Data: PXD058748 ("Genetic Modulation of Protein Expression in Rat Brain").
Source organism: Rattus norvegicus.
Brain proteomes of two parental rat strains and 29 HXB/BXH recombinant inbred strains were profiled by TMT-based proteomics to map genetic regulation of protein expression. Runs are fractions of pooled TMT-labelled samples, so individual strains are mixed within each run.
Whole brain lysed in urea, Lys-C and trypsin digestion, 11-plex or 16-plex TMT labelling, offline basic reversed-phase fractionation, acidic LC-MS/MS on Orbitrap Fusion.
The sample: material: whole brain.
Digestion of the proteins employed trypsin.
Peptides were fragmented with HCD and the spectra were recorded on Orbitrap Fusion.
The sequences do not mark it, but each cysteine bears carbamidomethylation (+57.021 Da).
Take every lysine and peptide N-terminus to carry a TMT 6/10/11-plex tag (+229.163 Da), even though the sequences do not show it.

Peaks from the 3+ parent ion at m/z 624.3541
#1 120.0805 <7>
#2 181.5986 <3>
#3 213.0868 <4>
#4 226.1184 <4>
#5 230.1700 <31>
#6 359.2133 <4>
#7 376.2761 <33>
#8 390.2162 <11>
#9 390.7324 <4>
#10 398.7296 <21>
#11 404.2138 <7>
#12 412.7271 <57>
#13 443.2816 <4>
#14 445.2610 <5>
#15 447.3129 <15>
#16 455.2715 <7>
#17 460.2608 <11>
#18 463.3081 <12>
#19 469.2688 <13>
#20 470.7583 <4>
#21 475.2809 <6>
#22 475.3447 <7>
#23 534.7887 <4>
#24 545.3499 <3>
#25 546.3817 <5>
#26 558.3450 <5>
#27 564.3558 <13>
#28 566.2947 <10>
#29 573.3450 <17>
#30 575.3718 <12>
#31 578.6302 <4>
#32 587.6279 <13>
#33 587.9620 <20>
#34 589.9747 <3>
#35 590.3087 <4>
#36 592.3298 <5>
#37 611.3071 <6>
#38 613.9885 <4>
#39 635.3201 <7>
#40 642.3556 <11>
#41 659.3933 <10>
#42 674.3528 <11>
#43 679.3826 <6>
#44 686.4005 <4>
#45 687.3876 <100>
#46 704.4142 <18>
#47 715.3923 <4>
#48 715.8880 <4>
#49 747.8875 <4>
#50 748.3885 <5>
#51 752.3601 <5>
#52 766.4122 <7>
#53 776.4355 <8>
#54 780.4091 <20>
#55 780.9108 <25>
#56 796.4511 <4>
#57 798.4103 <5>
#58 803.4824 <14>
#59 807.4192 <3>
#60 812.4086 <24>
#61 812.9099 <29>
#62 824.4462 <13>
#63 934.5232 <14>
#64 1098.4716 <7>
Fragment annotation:
| m/z | ion |
|---|---|
| 376.2761 | y1 +K |
| 447.3129 | y2 +A |
| 575.3718 | y3 +Q |
| 704.4142 | y4 +E |
| 803.4824 | y5 +V |
| 934.5232 | y6 +M |
| 359.2133 | b1 +E |
| 460.2608 | b2 +T |
| 573.3450 | b3 +L |
| 687.3876 | b4 +N |
| 824.4462 | b5 +H |
| 412.7271 | b5(2+) |
| 469.2688 | b6(2+) +L |
| 534.7887 | b7(2+) +M |
| 748.3885 | b11(2+) |
| 558.3450 | y3-NH3 |
| 686.4005 | y4-H2O |
| 807.4192 | b5-NH3 |
| 404.2138 | b5-NH3(2+) |
| 545.3499 | a3 |
| 659.3933 | a4 |
| 796.4511 | a5 |
| 230.1700 | whole tag |
Candidates, best first:
1. ETLNHLMVEQAK (confident)
Monoisotopic mass: 1870.0388 Da
From protein: Unconventional myosin-Va (Myo5a, Q9QYF3)
Observed mass: 1870.040 Da
Residues whose order the peaks leave open: none